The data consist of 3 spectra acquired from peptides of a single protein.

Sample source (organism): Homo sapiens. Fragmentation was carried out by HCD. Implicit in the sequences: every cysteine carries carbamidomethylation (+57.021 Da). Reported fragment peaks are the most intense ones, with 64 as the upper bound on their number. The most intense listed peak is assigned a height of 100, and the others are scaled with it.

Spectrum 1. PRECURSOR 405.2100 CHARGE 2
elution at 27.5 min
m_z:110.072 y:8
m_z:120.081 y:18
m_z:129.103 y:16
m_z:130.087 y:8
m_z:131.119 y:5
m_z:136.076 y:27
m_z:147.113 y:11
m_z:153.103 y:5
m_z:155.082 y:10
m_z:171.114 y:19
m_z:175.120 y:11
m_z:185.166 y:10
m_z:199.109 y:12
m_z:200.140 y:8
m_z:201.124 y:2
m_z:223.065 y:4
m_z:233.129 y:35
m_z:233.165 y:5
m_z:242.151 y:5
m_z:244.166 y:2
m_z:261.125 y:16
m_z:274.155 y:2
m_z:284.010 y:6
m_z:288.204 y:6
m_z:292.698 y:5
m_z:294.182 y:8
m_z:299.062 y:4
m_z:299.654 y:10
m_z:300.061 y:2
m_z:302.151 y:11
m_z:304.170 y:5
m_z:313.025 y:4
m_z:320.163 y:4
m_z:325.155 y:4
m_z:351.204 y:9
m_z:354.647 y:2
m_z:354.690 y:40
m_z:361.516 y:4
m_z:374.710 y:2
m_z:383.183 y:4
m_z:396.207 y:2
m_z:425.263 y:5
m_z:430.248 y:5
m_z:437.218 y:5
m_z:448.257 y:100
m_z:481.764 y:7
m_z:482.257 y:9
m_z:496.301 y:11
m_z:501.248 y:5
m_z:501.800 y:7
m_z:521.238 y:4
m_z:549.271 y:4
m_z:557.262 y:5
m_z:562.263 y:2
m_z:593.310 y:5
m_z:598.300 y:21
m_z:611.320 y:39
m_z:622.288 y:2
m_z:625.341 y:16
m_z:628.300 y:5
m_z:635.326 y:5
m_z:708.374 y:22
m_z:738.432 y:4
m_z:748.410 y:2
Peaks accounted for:
ion	m/z
y1	147.113
y2	294.182
y3	351.204
y4	448.257
y5	611.320
y6	708.374
y6^2+	354.690
b2	199.109
y1-18	129.103
y1-17	130.087
y4-18	430.248
a2	171.114
p-18^2+	396.207
internal PG	155.082
internal PY-28	233.129
internal PY	261.125
internal PGF	302.151
immonium F	120.081
immonium Y	136.076
Matches:
1. TPYPGFK, probability 0.90

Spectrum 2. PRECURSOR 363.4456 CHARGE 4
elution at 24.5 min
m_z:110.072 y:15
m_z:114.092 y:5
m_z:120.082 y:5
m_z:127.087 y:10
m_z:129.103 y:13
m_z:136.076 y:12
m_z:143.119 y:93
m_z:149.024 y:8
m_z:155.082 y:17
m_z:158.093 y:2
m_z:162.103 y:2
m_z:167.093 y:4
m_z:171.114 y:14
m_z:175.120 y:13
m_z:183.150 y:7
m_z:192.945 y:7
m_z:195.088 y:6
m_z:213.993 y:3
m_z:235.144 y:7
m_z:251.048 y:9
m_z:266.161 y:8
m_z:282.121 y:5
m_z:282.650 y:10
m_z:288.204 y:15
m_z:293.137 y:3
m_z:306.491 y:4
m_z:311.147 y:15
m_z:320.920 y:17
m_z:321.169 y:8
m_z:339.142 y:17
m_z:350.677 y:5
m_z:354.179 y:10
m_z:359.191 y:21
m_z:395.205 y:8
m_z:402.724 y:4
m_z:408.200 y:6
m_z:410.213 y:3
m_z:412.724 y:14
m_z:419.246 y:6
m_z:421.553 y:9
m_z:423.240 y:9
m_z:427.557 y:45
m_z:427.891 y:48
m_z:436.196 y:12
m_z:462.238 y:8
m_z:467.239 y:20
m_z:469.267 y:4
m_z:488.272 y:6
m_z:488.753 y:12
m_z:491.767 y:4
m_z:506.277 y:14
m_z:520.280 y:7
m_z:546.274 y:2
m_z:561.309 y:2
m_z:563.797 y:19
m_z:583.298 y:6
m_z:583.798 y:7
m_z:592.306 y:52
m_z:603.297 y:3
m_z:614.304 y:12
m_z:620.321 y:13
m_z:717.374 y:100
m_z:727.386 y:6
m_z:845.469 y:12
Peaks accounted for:
ion	m/z
y1	175.120
y2	288.204
y3	419.246
y4	506.277
y5	620.321
y6	717.374
y6^2+	359.191
y7	845.469
y7^2+	423.240
y8^2+	491.767
y9^2+	520.280
y10^2+	563.797
y11^2+	592.306
y11^3+	395.205
y12^3+	427.557
y12^4+	320.920
b2	171.114
y1-17	158.093
y4-18	488.272
y5-17	603.297
y6-17^2+	350.677
y11-18^2+	583.298
y11-17^2+	583.798
a2	143.119
internal PG-28	127.087
internal PG	155.082
internal GH-28	167.093
internal GH	195.088
internal HK	266.161
internal SGH	282.121
internal GSGH	339.142
internal PGSGH	436.196
immonium H	110.072
y12^4+ 13C	321.169
y12^3+ 13C	427.891
Matches:
1. GIPGSGHKPNSMLR, probability 0.99

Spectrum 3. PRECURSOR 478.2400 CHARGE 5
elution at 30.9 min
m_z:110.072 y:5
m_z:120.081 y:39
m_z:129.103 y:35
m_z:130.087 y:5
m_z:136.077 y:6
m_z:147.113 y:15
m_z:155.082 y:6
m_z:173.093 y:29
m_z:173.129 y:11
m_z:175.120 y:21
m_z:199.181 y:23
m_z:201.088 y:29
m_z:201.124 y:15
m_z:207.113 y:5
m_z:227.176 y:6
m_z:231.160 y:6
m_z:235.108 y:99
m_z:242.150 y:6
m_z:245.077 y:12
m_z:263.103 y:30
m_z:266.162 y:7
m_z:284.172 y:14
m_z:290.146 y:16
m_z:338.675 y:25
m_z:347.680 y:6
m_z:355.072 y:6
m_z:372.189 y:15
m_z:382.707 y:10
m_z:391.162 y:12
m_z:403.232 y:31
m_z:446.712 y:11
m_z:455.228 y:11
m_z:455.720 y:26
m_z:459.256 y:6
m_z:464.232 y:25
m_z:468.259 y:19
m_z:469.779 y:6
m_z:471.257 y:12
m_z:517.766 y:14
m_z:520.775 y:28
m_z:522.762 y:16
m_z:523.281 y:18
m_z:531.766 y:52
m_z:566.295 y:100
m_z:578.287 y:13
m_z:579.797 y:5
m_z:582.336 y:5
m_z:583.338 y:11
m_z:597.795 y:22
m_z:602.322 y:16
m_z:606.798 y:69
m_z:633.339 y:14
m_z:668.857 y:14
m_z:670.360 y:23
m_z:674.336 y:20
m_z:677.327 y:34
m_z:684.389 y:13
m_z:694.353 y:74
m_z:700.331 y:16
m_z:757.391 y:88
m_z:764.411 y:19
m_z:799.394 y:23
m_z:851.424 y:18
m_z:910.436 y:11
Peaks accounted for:
ion	m/z
y1	147.113
y2	284.172
y5	670.360
y6	799.394
y7^2+	464.232
y8^2+	520.775
y9^2+	578.287
y10^2+	606.798
b3	372.189
b4	471.257
b6	700.331
b9^2+	531.766
b12^2+	674.336
y1-18	129.103
y1-17	130.087
y2-18	266.162
y7-17	910.436
y7-18^2+	455.228
y7-17^2+	455.720
y10-18^2+	597.795
b9-18^2+	522.762
b10-17^2+	579.797
immonium H	110.072
immonium F	120.081
Matches:
1. KNEVNDKFSIGDLQEEEKHK, probability 0.90

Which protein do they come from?
MAP3K12-binding inhibitory protein 1 (MBIP, Q9NS73).

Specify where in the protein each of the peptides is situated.
KNEVNDKFSIGDLQEEEKHK (112-131), TPYPGFK (202-208), GIPGSGHKPNSMLR (228-241).

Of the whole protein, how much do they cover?
12% of the sequence (41 out of 344 residues).